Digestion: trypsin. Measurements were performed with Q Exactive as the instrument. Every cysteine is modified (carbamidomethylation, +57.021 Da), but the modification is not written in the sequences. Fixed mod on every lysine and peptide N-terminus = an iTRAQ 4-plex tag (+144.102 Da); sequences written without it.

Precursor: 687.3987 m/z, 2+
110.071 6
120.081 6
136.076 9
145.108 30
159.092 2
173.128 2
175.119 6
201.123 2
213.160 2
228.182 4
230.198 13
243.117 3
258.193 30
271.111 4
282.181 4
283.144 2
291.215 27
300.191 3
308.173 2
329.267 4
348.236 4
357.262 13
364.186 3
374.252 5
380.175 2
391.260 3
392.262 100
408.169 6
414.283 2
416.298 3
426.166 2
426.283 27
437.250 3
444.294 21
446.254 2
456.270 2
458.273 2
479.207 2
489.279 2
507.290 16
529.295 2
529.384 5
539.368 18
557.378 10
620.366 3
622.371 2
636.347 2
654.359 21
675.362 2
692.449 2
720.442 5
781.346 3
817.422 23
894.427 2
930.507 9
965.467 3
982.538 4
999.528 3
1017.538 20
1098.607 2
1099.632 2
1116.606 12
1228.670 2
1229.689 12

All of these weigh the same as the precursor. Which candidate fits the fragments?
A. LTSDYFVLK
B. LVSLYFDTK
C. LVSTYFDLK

Choice B, LVSLYFDTK. Matched ions (b and y): 3 for A, 14 for B and 7 for C.

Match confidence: near certain
Annotated peaks:
y1: 291.215
y2: 392.262
y3: 507.290
y4: 654.359
y5: 817.422
y6: 930.507
y7: 1017.538
y8: 1116.606
b1: 258.193
b2: 357.262
b3: 444.294
b4: 557.378
b5: 720.442
b7: 982.538
y2-H2O: 374.252
y3-H2O: 489.279
y4-H2O: 636.347
y7-H2O: 999.528
b3-H2O: 426.283
b4-H2O: 539.368
a1: 230.198
a2: 329.267
a3: 416.298
a4: 529.384
a5: 692.449
internal SL-CO: 173.128
internal SL: 201.123
internal VSL-H2O: 282.181
internal VSL: 300.191
internal SLY: 364.186
internal YFD: 426.166
immonium F: 120.081
immonium Y: 136.076
cleaved tag: 145.108